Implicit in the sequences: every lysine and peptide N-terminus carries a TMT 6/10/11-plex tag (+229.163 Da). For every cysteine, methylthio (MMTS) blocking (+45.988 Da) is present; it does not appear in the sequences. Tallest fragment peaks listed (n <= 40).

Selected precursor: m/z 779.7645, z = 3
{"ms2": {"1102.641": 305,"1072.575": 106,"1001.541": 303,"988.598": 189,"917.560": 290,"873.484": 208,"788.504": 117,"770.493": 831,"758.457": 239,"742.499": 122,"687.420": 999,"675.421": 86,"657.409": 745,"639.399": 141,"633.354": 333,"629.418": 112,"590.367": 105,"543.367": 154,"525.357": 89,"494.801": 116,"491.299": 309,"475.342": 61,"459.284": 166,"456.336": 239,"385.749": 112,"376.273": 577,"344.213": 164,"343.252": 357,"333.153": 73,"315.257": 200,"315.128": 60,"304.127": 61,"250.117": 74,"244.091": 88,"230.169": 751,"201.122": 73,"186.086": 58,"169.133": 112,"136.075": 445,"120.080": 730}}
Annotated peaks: y1 (376.273), y2 (491.299), y3 (590.367), y4 (687.420), y4++ (344.213), y5 (758.457), y6 (873.484), y8 (1001.541), y9 (1072.575), b1 (343.252), b2 (456.336), b3 (543.367), b4 (657.409), b5 (770.493), b6 (917.560), b7 (988.598), b8 (1102.641), b3-H2O (525.357), b4-H2O (639.399), a1 (315.257), a4 (629.418), a5 (742.499), internal-AN (186.086), internal-LS (201.122), internal-GAD (244.091), internal-AGAD (315.128), internal-FAN (333.153), F immonium (120.080), Y immonium (136.075), tag ion (230.169)
Candidates:
  LLSNLFANYAGADAPVDK, high, 99%
Formula: C101[13C]8H171N23[15N]2O31; Calculated monoisotopic mass: 2336.2782 Da; Share of listed intensity explained: 88%; Cleavages seen: 16 of 17; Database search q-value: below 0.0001; Protein: Myosin-7 (Myh7, P02564); Protein positions: 616-633; Species: Rattus norvegicus

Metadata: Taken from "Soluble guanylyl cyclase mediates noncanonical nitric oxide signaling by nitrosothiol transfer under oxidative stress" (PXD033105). Species in the dataset: Mus musculus and Rattus norvegicus. The protease used was trypsin. The instrument was Q Exactive HF.